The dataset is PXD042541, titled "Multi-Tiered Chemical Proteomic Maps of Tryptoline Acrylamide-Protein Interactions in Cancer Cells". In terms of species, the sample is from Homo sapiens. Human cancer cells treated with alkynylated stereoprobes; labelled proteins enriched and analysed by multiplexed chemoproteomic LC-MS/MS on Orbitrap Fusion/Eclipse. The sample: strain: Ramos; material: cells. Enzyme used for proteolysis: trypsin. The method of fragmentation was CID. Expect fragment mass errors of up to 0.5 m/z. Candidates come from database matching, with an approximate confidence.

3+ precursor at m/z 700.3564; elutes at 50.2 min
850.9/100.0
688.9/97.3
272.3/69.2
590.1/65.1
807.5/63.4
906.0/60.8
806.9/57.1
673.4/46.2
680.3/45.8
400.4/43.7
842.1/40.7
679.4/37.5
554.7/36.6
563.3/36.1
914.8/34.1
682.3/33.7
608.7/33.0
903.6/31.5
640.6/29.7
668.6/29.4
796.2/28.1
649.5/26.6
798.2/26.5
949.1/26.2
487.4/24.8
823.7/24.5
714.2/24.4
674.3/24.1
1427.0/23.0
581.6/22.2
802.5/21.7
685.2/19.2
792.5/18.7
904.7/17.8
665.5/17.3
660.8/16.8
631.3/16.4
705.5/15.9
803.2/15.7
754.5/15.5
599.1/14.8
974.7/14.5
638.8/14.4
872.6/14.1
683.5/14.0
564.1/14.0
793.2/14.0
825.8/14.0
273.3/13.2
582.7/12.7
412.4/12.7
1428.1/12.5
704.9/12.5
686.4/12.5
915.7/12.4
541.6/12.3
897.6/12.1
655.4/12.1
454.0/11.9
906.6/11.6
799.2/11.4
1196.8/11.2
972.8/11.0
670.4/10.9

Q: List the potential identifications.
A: (tmtpro)-LNAGYSNTATEWSQPR [0.99]

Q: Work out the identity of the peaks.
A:
* 272.3 = y2
* 400.4 = y3
* 487.4 = y4
* 554.7 = b8-H2O 2+
* 563.3 = b8 2+
* 590.1 = b9-H2O 2+
* 599.1 = b9 2+
* 638.8 = y11 2+
* 640.6 = b10-H2O 2+
* 649.5 = b10 2+
* 655.4 = y5-H2O
* 673.4 = y5
* 674.3 = y5 M+1
* 714.2 = b11 2+
* 798.2 = b12-H2O 2+
* 802.5 = y6
* 806.9 = b12 2+
* 823.7 = b5
* 903.6 = y7
* 904.7 = y7 M+1
* 914.8 = b14 2+
* 974.7 = y8
* 1196.8 = b9

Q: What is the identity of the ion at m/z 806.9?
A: The m/z 806.9 peak is b12 2+, meaning the first 12 residues (LNAGYSNTATEW), charge 2+.

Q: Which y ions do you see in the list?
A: y2, y3, y4, y5, y6, y7, y8 and y11.

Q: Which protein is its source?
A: WD repeat and HMG-box DNA-binding protein 1 (WDHD1, O75717), residues 841 to 856.

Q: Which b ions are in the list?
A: b5, b8, b9, b10, b11, b12 and b14.